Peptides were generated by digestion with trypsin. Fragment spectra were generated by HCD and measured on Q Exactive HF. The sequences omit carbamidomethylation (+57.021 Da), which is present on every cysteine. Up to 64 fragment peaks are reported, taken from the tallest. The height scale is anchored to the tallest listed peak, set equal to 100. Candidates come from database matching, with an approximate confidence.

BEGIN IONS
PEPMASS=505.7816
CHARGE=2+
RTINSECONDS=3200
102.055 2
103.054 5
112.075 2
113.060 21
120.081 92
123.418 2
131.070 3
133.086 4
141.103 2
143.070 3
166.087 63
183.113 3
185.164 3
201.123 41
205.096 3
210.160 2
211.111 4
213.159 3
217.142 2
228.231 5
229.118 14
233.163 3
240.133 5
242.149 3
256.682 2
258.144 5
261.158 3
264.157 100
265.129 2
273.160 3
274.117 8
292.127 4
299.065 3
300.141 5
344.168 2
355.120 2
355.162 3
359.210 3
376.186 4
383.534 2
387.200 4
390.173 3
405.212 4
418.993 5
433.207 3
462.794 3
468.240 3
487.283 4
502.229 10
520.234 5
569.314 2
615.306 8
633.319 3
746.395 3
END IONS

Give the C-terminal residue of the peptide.
F (phenylalanine).

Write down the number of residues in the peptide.
9 residues in total.

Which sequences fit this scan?
DLFGSILVF, 0.99

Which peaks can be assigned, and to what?
120.081	immonium F
166.087	y(1)
185.164	LV-CO internal
201.123	a(2)
205.096	FG internal
211.111	b(2)-H2O
213.159	LV internal
229.118	b(2)
233.163	LF-CO internal
240.133	GSI-H2O internal
258.144	GSI internal
261.158	LF internal
274.117	FGS-H2O internal
292.127	FGS internal
376.186	b(3)
405.212	a(4)
433.207	b(4)
502.229	b(5)-H2O
520.234	b(5)
615.306	b(6)-H2O
633.319	b(6)
746.395	b(7)

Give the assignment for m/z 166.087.
The m/z 166.087 peak is y(1), meaning the last residue (F), charge 1+.

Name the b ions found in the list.
b2, b3, b4, b5, b6 and b7.